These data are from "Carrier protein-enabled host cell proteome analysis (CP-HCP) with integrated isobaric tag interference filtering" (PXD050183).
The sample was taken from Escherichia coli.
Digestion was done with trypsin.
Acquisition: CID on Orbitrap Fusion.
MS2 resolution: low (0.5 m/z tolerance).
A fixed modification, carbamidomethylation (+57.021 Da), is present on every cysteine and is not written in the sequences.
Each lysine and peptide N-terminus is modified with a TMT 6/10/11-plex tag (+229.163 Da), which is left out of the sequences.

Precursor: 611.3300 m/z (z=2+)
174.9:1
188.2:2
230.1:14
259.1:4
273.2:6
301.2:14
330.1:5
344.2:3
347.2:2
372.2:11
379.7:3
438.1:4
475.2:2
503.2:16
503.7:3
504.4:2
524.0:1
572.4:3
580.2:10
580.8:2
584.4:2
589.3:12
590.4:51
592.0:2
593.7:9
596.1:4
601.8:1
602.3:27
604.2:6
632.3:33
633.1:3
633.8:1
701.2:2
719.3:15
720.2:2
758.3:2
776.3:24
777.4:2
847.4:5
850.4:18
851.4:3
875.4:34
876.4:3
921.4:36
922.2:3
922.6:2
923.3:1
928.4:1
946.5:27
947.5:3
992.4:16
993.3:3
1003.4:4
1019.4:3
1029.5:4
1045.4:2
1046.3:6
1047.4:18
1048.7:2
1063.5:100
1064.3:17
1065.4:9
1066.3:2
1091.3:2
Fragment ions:
- y3 +ATR, 347.2
- y6 +SGV, 590.4
- y8 +ME, 850.4
- y9 +A, 921.4
- b1 +A, 301.2
- b2 +A, 372.2
- b4 +ME, 632.3
- b6 +SG, 776.3
- b7 +V, 875.4
- b8 +A, 946.5
- b9 +T, 1047.4
- y2-17, 259.1
- y3-17, 330.1
- y6-18, 572.4
- b6-18, 758.3
- b8-18, 928.4
- b9-18, 1029.5
- a1, 273.2
- a2, 344.2
- a4, 604.2
- a7, 847.4
- a9, 1019.4
- b3 or y5, 503.2
- y7 or b5, 719.3
- precursor-18^2, 602.3
- b4 M+1, 633.1
- b6 M+1, 777.4
- y8 M+1, 851.4
- b7 M+1, 876.4
- b8 M+1, 947.5
Suggested sequence: AAMESGVATR (high)
PTMs: only the fixed ones
Elemental formula: C47[13C]4H89N14[15N]O17S
Monoisotopic mass: 1220.6386 Da
Share of listed intensity explained: 61%
Bond coverage: 7 of 9
Observed mass: 1220.645 Da
Residues the ladder does not order: M3-E4, S5-G6